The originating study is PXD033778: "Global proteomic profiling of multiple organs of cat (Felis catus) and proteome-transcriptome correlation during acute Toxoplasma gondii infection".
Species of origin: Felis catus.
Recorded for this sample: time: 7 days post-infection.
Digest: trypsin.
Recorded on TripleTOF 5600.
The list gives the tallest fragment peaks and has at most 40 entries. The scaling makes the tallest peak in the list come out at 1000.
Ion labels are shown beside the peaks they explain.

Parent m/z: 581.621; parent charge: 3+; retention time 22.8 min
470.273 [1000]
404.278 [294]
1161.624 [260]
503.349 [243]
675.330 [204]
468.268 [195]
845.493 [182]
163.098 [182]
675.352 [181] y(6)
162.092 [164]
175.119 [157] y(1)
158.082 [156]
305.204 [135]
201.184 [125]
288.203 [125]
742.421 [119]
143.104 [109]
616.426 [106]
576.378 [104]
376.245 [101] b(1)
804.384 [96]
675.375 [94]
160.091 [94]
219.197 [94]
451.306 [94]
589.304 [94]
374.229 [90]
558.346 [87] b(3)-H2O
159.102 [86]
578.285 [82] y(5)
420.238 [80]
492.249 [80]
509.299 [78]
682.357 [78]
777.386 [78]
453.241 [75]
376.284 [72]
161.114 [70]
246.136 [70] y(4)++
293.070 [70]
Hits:
- (itraq8)-AVTVMM(ox)DPSSTQR - 55%
- (itraq8)-AVTVM(ox)MDPSSTQR - 35%
The peaks do not settle the modification site.
Species: Felis catus
Neutral mass: 1741.841 Da